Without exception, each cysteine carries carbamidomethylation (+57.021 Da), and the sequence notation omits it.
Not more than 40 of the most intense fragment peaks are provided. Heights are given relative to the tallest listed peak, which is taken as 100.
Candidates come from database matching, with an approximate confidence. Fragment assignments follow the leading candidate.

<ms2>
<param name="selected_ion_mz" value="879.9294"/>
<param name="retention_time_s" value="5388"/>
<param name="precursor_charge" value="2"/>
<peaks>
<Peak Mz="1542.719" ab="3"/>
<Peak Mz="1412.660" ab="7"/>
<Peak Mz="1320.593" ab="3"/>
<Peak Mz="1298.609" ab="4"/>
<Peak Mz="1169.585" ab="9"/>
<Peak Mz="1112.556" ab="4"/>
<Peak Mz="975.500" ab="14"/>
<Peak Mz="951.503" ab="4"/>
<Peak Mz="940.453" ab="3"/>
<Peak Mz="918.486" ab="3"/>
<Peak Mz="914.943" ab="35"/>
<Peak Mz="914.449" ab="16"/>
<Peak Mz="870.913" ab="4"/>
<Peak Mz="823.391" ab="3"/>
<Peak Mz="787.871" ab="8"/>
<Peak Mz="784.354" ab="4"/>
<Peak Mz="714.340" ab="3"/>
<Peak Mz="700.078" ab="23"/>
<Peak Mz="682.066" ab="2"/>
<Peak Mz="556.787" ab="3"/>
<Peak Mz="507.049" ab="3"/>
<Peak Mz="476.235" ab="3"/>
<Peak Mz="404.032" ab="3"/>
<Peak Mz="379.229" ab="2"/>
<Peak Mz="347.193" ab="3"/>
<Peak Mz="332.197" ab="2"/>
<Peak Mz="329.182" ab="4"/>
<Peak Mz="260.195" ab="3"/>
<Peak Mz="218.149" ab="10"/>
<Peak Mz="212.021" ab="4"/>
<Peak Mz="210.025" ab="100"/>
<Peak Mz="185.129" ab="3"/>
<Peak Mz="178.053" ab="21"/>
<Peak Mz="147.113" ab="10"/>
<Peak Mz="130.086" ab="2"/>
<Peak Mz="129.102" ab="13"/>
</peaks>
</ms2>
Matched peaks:
- y1-H2O, 129.102
- y1-NH3, 130.086
- y1, 147.113
- b2, 185.129
- y2, 218.149
- y3-H2O, 329.182
- b3, 332.197
- y3, 347.193
- y4, 476.235
- y10 2+, 556.787
- y13 2+, 714.340
- b7, 784.354
- y14 2+, 787.871
- y15 2+, 823.391
- prec-H2O 2+, 870.913
- y8, 918.486
- b9, 940.453
- y9, 975.500
- y10, 1112.556
- y11, 1169.585
- y12, 1298.609
- b13, 1412.660
Call: LAFEEGHGVETLEEAK (confidence 99%)
Modified residues: none
Chemical formula: C77H119N19O28
Calculated mass: 1757.8472 Da
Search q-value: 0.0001
Precursor neutral mass: 1757.844 Da
Order taken from the database: E10-L12

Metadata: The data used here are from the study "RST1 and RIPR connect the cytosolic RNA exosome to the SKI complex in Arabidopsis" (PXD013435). This sample is of Arabidopsis thaliana origin. Sample details: strain: Col-0; material: flower buds. Cleaved with trypsin. Data were collected on Q Exactive.